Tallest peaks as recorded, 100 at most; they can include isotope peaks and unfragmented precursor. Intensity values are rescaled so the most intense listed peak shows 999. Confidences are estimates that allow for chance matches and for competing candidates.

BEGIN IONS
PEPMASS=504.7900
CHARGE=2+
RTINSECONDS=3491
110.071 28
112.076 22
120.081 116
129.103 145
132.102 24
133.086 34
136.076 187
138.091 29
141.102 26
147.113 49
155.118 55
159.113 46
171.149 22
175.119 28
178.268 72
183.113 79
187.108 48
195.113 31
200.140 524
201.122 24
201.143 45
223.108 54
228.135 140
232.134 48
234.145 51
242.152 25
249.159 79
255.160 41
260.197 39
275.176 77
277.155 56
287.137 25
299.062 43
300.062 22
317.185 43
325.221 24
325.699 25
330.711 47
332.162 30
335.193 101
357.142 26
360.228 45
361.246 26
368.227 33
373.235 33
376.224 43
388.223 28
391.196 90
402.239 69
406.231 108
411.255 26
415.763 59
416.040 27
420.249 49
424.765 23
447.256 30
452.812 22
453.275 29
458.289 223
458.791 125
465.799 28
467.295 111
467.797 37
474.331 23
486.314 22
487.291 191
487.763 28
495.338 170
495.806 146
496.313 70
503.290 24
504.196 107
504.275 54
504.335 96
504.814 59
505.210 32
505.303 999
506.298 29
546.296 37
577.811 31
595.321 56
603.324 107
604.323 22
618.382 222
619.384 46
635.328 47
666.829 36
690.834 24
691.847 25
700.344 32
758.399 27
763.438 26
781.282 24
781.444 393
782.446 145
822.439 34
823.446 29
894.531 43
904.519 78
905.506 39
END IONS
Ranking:
- NLYLVATSK (prob. 0.99)
Elemental formula: C46H77N11O14
Precursor error: +0.3 ppm
Bonds covered: 7 of 8
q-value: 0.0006
Source protein: AP-1 complex subunit mu-1 (AP1M1, Q9BXS5)
Species: Homo sapiens
Residues the ladder does not order: L4-V5
Fragment ions: 147.113 y1, 234.145 y2, 335.193 y3, 406.231 y4, 618.382 y6, 781.444 y7, 894.531 y8, 228.135 b2, 391.196 b3, 129.103 y1-H2O, 317.185 y3-H2O, 388.223 y4-H2O, 487.291 y5-H2O, 763.438 y7-H2O, 200.140 a2, 376.224 YLV internal, 136.076 imm Y, 201.143 a2 M+1, 619.384 y6 M+1, 782.446 y7 M+1

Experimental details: The sample under study is from Homo sapiens. The samples were not digested with a protease. Fragmentation method: HCD.